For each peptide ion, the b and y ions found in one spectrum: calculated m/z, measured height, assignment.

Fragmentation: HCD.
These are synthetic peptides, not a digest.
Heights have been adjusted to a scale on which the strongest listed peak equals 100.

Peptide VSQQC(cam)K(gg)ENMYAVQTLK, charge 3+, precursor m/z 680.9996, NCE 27
(147.113,13.00) y1, (187.108,10.00) b2, (260.197,7.00) y2, (315.166,6.00) b3, (361.245,13.00) y3, (411.740,8.00) y7(2+), (443.225,6.00) b4, (489.303,18.99) y4
(534.281,11.00) y9(2+), (544.743,9.00) b8(2+), (588.372,29.00) y5, (603.255,8.00) b5, (610.263,8.00) b9(2+), (659.409,89.99) y6, (719.872,9.00) y11(2+), (799.887,14.00) y12(2+)
(822.472,100.00) y7, (845.393,5.00) b6, (863.916,8.00) y13(2+), (927.945,8.00) y14(2+), (953.512,25.00) y8, (971.461,29.00) y15(2+), (974.436,7.00) b7, (1067.555,20.00) y9
(1196.598,6.00) y10

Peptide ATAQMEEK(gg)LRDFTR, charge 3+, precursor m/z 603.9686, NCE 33
(173.092,26.00) b2, (175.119,11.00) y1, (244.129,4.00) b3, (372.188,3.00) b4, (423.235,17.00) y3, (525.296,9.00) y7(2+), (538.262,5.00) y4, (589.817,21.00) y8(2+)
(654.339,37.01) y9(2+), (719.859,100.00) y10(2+), (783.888,45.00) y11(2+), (819.407,83.98) y12(2+), (869.931,5.00) y13(2+)

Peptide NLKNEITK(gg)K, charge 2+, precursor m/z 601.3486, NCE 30
(147.113,18.99) y1, (228.134,31.01) b2, (356.229,6.00) b3, (389.251,18.01) y2, (470.272,16.00) b4, (487.785,81.01) y7(2+), (490.298,34.01) y3, (544.327,46.00) y8(2+)
(599.315,10.00) b5, (603.382,18.01) y4, (712.399,11.00) b6, (732.425,25.00) y5, (813.446,8.00) b7, (846.468,100.00) y6, (974.563,60.99) y7, (1055.584,7.00) b8

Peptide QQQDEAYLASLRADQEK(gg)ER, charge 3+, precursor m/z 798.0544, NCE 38
(175.119,62.99) y1, (257.124,26.00) b2, (304.162,10.00) y2, (546.299,33.01) y3, (629.829,12.00) y9(2+), (673.345,25.00) y10(2+), (675.342,8.00) y4, (708.863,60.99) y11(2+)
(765.405,77.00) y12(2+), (803.401,83.98) y5, (846.937,81.01) y13(2+), (882.455,100.00) y14(2+), (918.428,20.00) y6, (946.977,74.02) y15(2+), (989.465,38.99) y7, (1004.490,58.01) y16(2+)
(1068.519,52.98) y17(2+)

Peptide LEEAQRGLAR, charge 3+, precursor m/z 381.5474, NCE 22
(243.134,13.00) b2, (350.714,2.00) y6(2+), (386.233,11.00) y7(2+), (450.754,100.00) y8(2+), (515.275,79.98) y9(2+)

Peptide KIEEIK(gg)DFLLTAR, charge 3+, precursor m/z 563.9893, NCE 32
(175.119,11.00) y1, (230.648,1.00) y4(2+), (242.186,4.00) b2, (246.156,7.00) y2, (347.204,41.99) y3, (371.229,6.00) b3, (428.250,1.00) b6(2+), (460.288,100.00) y4
(485.764,3.00) b7(2+), (500.271,9.00) b4, (539.306,7.00) y8(2+), (559.298,3.00) b8(2+), (573.372,56.01) y5, (595.848,2.00) y9(2+), (613.356,25.00) b5, (615.840,2.00) b9(2+)
(720.440,34.01) y6, (781.433,1.00) y12(2+), (835.467,45.00) y7, (855.493,6.00) b6, (970.520,8.00) b7, (1077.605,5.00) y8, (1117.589,5.00) b8, (1230.673,2.00) b9

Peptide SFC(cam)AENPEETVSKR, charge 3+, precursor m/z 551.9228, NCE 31
(175.119,14.55) y1, (235.108,30.91) b2, (295.685,1.82) y5(2+), (303.214,3.64) y2, (360.206,1.82) y6(2+), (390.246,14.55) y3, (395.138,9.09) b3, (424.727,1.82) y7(2+)
(466.175,1.82) b4, (473.254,56.35) y8(2+), (489.314,9.09) y4, (530.275,34.55) y9(2+), (590.362,23.63) y5, (594.796,23.63) y10(2+), (630.315,52.73) y11(2+), (709.261,3.64) b6
(710.330,100.00) y12(2+), (719.405,27.27) y6, (848.447,9.09) y7, (945.500,65.48) y8, (1059.543,16.37) y9, (1188.585,9.09) y10

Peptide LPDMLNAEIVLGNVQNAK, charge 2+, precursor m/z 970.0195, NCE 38
(147.113,14.00) y1, (211.144,12.00) b2, (218.150,16.00) y2, (326.171,100.00) b3, (332.193,40.99) y3, (457.212,70.02) b4, (460.251,37.99) y4, (559.320,24.00) y5
(570.296,11.00) b5, (673.363,13.00) y6, (684.339,10.00) b6, (730.384,58.01) y7, (755.376,8.00) b7, (843.468,43.99) y8, (884.418,20.00) b8, (942.537,30.00) y9
(997.502,10.00) b9, (1055.621,15.00) y10, (1096.571,5.00) b10, (1184.663,14.00) y11, (1255.700,8.00) y12, (1369.743,6.00) y13, (1482.828,1.00) y14

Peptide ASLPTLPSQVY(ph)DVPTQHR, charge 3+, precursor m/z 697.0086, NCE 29
(159.076,6.00) b2, (175.119,7.00) y1, (272.160,2.00) b3, (319.672,27.00) y5(2+), (369.213,6.00) b4, (541.284,6.00) y4, (638.337,71.00) y5, (737.405,9.00) y6
(753.840,100.00) y12(2+), (810.383,17.00) y13(2+), (852.432,10.00) y7, (860.906,13.00) y14(2+), (909.433,56.01) y15(2+), (1095.462,11.00) y8, (1194.530,10.00) y9, (1506.674,8.00) y12

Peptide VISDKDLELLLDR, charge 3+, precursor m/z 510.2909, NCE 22
(175.119,3.00) y1, (213.160,35.01) b2, (258.661,6.00) y4(2+), (290.146,6.00) y2, (315.203,7.00) y5(2+), (403.230,27.00) y3, (450.737,5.00) b8(2+), (507.279,6.00) b9(2+)
(516.314,18.01) y4, (557.827,3.00) y9(2+), (563.821,2.00) b10(2+), (615.340,2.00) y10(2+), (629.398,8.00) y5, (658.856,100.00) y11(2+), (715.398,11.00) y12(2+), (758.441,2.00) y6
(900.467,7.00) b8, (1013.551,4.00) b9